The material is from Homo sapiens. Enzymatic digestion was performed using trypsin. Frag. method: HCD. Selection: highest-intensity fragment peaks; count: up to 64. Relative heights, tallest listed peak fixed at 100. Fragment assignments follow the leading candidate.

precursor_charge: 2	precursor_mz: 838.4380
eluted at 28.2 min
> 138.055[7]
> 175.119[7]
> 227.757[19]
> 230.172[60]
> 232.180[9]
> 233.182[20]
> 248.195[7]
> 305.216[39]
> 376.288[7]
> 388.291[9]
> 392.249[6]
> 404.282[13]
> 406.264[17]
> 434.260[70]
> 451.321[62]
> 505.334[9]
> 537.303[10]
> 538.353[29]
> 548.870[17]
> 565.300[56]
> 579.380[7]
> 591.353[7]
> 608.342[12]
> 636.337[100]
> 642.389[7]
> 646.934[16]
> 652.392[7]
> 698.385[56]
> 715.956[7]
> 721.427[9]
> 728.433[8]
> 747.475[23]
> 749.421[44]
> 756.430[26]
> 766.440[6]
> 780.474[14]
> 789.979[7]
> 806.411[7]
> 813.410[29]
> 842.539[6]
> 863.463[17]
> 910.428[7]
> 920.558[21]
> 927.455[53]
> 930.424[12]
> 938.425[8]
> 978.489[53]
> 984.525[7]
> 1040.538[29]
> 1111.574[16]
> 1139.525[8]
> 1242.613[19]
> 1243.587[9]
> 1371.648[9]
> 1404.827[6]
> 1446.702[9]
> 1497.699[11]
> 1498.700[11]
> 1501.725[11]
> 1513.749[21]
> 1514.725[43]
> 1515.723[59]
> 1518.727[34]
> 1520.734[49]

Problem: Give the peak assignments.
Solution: cleaved tag = 305.216 | a1 = 406.264 | b1 = 434.260 | y1 = 451.321 | a2 = 537.303 | y2 = 538.353 | b2 = 565.300 | a3 = 608.342 | b3 = 636.337 | y3 = 698.385 | a4 = 721.427 | b4 = 749.421 | y4 = 813.410 | b5 = 863.463 | y5-NH3 = 910.428 | y5 = 927.455 | b6 = 978.489 | y6 = 1040.538 | y7 = 1111.574 | y8 = 1242.613

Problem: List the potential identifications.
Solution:
  (tmtpro)-EMAINDC(cam)SK(tmtpro) (very strong, 99%)

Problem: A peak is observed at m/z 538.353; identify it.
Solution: m/z 538.353 corresponds to y2, i.e. the last 2 residues (SK), charge 1+.